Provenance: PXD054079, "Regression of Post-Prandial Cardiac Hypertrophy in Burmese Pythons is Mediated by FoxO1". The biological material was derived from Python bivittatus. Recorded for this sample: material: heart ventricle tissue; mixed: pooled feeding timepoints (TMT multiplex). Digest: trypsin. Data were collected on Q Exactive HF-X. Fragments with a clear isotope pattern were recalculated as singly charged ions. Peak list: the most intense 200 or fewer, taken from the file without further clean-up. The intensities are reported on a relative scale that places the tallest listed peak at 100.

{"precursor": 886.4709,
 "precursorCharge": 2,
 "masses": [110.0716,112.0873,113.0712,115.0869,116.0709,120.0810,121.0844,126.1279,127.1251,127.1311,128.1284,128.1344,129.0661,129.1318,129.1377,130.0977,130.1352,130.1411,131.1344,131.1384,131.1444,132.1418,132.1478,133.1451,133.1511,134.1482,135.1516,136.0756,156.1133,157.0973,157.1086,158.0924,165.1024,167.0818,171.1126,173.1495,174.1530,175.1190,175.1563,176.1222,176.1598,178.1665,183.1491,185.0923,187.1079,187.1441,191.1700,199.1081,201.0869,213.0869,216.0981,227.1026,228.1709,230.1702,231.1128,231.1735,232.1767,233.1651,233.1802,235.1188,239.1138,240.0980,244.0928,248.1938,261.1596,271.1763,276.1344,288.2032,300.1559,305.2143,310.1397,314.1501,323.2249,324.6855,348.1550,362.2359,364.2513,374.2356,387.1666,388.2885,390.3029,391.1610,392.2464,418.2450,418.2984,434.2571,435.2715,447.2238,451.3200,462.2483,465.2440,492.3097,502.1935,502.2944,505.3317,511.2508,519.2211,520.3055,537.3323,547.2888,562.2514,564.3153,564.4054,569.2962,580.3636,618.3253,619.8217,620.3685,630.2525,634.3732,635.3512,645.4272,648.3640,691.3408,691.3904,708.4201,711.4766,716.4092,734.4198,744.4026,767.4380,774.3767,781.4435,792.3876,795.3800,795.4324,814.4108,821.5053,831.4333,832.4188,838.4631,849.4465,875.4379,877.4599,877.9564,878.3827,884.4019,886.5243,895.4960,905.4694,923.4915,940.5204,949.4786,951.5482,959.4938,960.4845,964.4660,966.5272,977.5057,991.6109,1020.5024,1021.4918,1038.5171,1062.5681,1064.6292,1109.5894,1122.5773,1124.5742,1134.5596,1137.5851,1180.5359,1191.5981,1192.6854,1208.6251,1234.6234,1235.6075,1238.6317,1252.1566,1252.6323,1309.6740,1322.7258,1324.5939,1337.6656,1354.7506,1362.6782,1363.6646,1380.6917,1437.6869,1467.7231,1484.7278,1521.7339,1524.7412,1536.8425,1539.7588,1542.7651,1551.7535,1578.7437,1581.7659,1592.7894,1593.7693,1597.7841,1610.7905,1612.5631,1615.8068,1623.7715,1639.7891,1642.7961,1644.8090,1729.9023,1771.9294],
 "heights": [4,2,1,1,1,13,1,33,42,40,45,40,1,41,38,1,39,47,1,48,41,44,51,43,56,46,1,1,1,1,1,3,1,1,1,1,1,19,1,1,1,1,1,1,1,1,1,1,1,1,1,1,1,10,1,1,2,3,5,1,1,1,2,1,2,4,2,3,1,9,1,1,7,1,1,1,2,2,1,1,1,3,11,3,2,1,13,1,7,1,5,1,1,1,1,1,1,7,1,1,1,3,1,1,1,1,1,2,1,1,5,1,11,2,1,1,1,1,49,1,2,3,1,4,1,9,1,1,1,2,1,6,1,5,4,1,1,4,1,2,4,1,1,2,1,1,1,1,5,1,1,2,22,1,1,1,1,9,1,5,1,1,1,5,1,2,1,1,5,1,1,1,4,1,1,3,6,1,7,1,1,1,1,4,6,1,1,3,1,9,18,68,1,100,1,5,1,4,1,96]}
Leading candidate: (+304.21)-SQQFQDVAEFLR
P(correct): 0.99
Alternatives: none
Modified residues: a TMTpro tag on the N-terminus | Formula: C73[13C]7H123N19[15N]2O24 | Error: +2.7 ppm | Backbone bonds with an ion: 11 of 11 | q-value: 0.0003 | Protein's organism: Python bivittatus | Residues the ladder does not order: none
What each peak is: imm R-NH3 (112.0873); imm F (120.0810); imm F 13C (121.0844); tag reporter (126.1279); tag reporter (127.1251); tag reporter (127.1311); tag reporter (128.1284); tag reporter (128.1344); tag reporter (129.1318); tag reporter (129.1377); tag reporter (130.1352); tag reporter (130.1411); tag reporter (131.1344); tag reporter (131.1384); tag reporter (131.1444); tag reporter (132.1418); tag reporter (132.1478); tag reporter (133.1451); tag reporter (133.1511); tag reporter (134.1482); tag reporter (135.1516); y1-H2O+ (157.1086); y1-NH3+ (158.0924); y1+ (175.1190); y1+ 13C (176.1222); y2-NH3+ (271.1763); y2+ (288.2032); VAE internal (300.1559); whole tag (305.2143); AEF internal (348.1550); a1+ (364.2513); FQD internal (391.1610); b1+ (392.2464); y3-NH3+ (418.2450); y3+ (435.2715); VAEF internal (447.2238); a2+ (492.3097); b2-H2O+ (502.2944); QFQD internal (519.2211); b2+ (520.3055); y4-NH3+ (547.2888); y4+ (564.3153); y5-NH3+ (618.3253); a3+ (620.3685); y5+ (635.3512); b3+ (648.3640); y6-H2O+ (716.4092); y6+ (734.4198); a4+ (767.4380); b4+ (795.4324); y7-H2O+ (831.4333); y7-NH3+ (832.4188); y7+ (849.4465); p-H2O++ (877.4599); p-H2O++ 13C (877.9564); a5+ (895.4960); b5+ (923.4915); y8-H2O+ (959.4938); y8-NH3+ (960.4845); y8+ (977.5057); b6-H2O+ (1020.5024); b6-NH3+ (1021.4918); b6+ (1038.5171); a7+ (1109.5894); y9+ (1124.5742); b7+ (1137.5851); b8-NH3+ (1191.5981); b8+ (1208.6251); y10-H2O+ (1234.6234); y10-NH3+ (1235.6075); y10+ (1252.6323); a9+ (1309.6740); b9+ (1337.6656); y11-H2O+ (1362.6782); y11-NH3+ (1363.6646); y11+ (1380.6917); b10+ (1484.7278); p+ (1771.9294)